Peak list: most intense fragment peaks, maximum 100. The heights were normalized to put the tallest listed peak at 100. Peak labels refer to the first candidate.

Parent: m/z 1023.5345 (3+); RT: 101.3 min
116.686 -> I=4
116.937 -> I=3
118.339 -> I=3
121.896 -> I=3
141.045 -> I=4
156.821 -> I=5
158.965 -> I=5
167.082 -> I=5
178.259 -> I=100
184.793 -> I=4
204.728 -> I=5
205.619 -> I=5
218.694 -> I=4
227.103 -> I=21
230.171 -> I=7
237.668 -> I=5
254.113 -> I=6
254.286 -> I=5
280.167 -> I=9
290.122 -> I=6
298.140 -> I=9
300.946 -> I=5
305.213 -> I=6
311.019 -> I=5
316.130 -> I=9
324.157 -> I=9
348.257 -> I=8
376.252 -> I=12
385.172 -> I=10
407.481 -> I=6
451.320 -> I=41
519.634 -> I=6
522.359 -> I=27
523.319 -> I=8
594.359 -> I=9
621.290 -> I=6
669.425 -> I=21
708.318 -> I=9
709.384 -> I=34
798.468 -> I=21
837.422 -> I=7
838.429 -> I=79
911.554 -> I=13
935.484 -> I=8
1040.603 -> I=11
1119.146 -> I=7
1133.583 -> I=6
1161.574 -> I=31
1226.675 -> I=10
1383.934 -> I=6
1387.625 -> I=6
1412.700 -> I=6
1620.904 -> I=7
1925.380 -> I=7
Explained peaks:
ion	m/z
EP internal	227.10
PEA internal	298.14
whole tag	305.21
WE internal	316.13
EPP internal	324.16
a1	348.26
b1	376.25
PEAS internal	385.17
y1	451.32
y2	522.36
b2	523.32
b3	594.36
PPEPEA internal	621.29
y3	669.43
b4	709.38
y4	798.47
b5	838.43
y5	911.55
b6	935.48
y6	1040.60
a8	1133.58
b8	1161.57
y7	1226.68
Match: (tmtpro)-AFADEPPEPEASPSLWEIEFAK(tmtpro)
Estimated probability: 99%
Elemental formula: C130[13C]14H212N26[15N]4O43 | Mass error: +4.6 ppm | Explained intensity: 61% | Bonds covered: 14 of 21 | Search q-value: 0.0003 | Protein: Small ribosomal subunit protein mS31 (Mrps31, Q61733) | Position in protein: 252-273 | Species: Mus musculus | Order not shown by the fragments: P7-E8, P9-L15

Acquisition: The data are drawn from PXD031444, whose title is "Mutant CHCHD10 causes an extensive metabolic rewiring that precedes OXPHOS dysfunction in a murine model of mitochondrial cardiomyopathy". Taxonomy: Mus musculus. Sample details: material: heart. Protease for the digest: trypsin. Data were collected with HCD fragmentation on Orbitrap Fusion Lumos.